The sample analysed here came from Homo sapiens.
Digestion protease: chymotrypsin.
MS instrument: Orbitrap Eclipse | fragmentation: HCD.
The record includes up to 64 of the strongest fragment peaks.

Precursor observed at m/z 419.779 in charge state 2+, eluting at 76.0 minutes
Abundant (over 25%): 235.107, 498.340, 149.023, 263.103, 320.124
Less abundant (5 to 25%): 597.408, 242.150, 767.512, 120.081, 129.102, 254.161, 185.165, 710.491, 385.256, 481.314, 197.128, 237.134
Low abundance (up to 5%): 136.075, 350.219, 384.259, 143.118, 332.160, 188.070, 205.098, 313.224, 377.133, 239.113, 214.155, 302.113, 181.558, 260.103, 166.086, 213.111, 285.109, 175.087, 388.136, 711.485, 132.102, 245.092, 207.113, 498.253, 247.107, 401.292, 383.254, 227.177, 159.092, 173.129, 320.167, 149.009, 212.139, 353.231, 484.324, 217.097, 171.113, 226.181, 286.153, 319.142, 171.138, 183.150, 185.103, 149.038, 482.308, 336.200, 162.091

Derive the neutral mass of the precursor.
Mass (neutral) 837.543 Da, computed as (m/z − 1.00728) × 2.

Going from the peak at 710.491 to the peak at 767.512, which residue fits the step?
Subtraction gives 57.021, which matches the residue mass of glycine (G) (57.021).

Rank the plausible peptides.
AGLVPRLL 98%

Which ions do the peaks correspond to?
[(132.10, "y1"), (214.16, "a3"), (227.18, "y2-H2O"), (242.15, "b3"), (353.23, "VPR internal"), (384.26, "y7^2+"), (481.31, "y4-NH3"), (498.34, "y4"), (597.41, "y5"), (710.49, "y6"), (767.51, "y7")]

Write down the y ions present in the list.
y1, y4, y5, y6 and y7.

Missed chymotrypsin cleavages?
2 missed, following L3 and L7.

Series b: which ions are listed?
b3.